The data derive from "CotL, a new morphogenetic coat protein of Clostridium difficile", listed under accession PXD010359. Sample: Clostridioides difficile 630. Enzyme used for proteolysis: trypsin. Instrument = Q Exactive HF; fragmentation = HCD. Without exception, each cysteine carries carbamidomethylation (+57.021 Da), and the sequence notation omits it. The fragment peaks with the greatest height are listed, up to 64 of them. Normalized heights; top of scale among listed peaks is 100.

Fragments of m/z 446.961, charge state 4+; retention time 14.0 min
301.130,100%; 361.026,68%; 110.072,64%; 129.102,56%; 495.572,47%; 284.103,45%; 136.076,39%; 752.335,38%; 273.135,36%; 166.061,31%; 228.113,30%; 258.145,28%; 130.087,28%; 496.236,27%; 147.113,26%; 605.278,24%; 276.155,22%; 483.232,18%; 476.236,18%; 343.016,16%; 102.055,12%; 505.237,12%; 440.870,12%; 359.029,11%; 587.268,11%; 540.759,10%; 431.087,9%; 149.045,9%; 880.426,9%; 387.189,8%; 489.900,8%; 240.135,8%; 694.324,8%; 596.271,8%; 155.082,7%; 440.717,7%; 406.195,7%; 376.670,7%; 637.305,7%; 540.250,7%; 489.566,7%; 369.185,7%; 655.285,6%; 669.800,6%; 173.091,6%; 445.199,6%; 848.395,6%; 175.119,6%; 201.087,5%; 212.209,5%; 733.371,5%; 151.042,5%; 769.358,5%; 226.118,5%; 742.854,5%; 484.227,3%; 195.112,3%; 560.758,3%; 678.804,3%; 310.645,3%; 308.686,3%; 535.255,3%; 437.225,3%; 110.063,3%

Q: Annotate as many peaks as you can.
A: {"y1 +K": 147.113, "y2 +E": 276.155, "y4 +AE": 476.236, "y5 +E": 605.278, "y6 +K": 733.371, "y7 +D": 848.395, "y12^2+": 694.324, "y13^2+ +P": 742.854, "y13^3+": 495.572, "y14^4+ +H": 406.195, "b2 +YH": 301.130, "y1-18": 129.102, "y1-17": 130.087, "y2-18": 258.145, "y3-18": 387.189, "y5-18": 587.268, "a2": 273.135, "int. PG": 155.082, "int. EA-28": 173.091, "int. EA": 201.087, "int. PDR": 369.185, "int. PDRN": 483.232, "int. PDRNPG": 637.305, "imm E": 102.055, "imm H": 110.072, "imm Y": 136.076}

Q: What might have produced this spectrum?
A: YHPDRNPGDKEAEEK
Confidence: near certain